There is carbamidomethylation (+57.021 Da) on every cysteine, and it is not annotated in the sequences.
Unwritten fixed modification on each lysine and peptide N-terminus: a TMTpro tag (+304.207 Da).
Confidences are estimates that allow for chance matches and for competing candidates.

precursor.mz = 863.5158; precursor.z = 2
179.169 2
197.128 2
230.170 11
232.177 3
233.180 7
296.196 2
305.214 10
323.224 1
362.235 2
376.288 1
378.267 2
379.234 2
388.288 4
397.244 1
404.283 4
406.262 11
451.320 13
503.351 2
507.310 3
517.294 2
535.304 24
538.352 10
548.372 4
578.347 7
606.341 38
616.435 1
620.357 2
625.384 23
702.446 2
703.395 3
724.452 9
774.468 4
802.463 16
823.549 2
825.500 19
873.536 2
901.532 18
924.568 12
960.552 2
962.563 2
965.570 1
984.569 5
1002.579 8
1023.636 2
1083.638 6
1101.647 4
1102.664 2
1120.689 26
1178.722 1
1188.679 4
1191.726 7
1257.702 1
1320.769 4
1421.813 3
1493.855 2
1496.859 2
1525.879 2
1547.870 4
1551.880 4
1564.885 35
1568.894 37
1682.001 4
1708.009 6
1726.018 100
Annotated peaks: y1 451.32 | y2 538.35 | y3 625.38 | y4 724.45 | y5 825.50 | y6 924.57 | y7 1023.64 | y8 1120.69 | y9 1191.73 | y10 1320.77 | b1 406.26 | b2 535.30 | b3 606.34 | b4 703.40 | b5 802.46 | b6 901.53 | b7 1002.58 | b8 1101.65 | b9 1188.68 | b2-H2O 517.29 | b7-H2O 984.57 | b8-H2O 1083.64 | b10-H2O 1257.70 | a1 378.27 | a2 507.31 | a3 578.35 | a5 774.47 | a6 873.54 | precursor 1726.02 | int(PV) 197.13 | int(PVV) 296.20 | int(PVVT) 397.24 | cleaved tag 305.21
Candidate: TEAPVVTVSSK
Certainty: 99%
Formula: C64[13C]14H134N14[15N]4O24
Calculated monoisotopic mass: 1725.0169 Da
Cleavages seen: 10 of 10
Precursor neutral mass: 1725.017 Da

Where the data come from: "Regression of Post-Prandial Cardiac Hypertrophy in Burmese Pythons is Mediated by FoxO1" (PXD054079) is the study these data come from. Sample organism: Python bivittatus. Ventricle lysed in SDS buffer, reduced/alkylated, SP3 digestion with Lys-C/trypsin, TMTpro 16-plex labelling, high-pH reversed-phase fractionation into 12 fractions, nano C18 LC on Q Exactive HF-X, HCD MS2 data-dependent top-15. Sample conditions: material: heart ventricle tissue; mixed: pooled feeding timepoints (TMT multiplex). Protease for the digest: trypsin. Instrument: Q Exactive HF-X. The peak lists were processed by MaxQuant, which moves fragments of known charge to their 1+ m/z.